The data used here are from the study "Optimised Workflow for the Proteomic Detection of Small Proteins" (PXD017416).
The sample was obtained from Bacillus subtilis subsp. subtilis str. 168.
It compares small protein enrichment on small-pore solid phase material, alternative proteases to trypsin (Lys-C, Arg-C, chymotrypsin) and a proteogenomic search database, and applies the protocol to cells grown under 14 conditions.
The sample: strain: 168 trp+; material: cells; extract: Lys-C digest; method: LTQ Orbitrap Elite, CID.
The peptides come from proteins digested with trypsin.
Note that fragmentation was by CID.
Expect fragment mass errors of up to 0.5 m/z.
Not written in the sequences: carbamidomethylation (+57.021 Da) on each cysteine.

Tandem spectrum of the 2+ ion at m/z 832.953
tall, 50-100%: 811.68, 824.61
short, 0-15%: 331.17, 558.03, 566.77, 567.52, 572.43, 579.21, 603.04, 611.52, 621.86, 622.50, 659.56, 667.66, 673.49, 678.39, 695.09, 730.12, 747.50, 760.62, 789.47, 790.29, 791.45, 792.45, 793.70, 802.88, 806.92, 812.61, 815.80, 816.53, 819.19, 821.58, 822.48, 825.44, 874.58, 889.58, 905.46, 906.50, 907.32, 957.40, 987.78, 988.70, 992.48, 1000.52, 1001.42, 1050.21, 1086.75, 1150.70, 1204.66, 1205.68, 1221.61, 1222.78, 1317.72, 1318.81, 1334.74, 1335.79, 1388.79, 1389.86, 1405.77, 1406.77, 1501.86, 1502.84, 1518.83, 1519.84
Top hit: [+43.0058]-YSERVLNSTGALALK (0.85)
Explained intensity: 31%
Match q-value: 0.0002
Source protein: Dihydrolipoyl dehydrogenase (pdhD, P21880)
Protein positions: 159-173
Species: Bacillus subtilis
Observed mass: 1663.891 Da
Assigned peaks: b11+ (1221.61); b13+ (1405.77); b10-H2O++ (566.77); b6+ (791.45); b7+ (905.46); b14-NH3+ (1501.86); b14+ (1518.83); b13+ 13C (1406.77); y14++ (730.12); y9+ (874.58); b14-NH3+ 13C (1502.84); b11+ 13C (1222.78); b12+ (1334.74); b12+ 13C (1335.79); b11-NH3+ (1204.66); b13-NH3+ (1388.79); b12-NH3+ (1317.72); b11-NH3+ 13C (1205.68); b6+ 13C (792.45); y6+ (572.43); b12-NH3+ 13C (1318.81); b8+ (992.48); b5+ (678.39); y11+ (1086.75); y7+ (673.49); y8+ (760.62); b4+ (579.21); y3+ (331.17); b10+ (1150.70)